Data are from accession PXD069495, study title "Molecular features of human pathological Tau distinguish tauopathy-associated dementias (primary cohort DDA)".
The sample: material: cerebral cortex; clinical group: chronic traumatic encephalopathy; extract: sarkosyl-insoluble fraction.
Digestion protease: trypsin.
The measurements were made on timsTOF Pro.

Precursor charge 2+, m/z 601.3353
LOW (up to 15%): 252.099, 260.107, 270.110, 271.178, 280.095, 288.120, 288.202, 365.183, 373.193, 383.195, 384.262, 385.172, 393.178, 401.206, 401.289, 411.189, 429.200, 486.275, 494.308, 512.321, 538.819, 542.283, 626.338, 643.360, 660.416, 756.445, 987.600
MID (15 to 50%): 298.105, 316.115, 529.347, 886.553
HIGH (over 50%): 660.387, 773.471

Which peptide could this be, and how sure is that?
TAQQIMQLLR
Estimated probability: 0.90
Close rivals: none close

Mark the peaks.
260.107,int. MQ
271.178,y2-NH3
288.202,y2
373.193,int. QIM
384.262,y3-NH3
401.289,y3
486.275,int. IMQL
512.321,y4-NH3
529.347,y4
643.360,y5-NH3
660.387,y5
756.445,y6-NH3
773.471,y6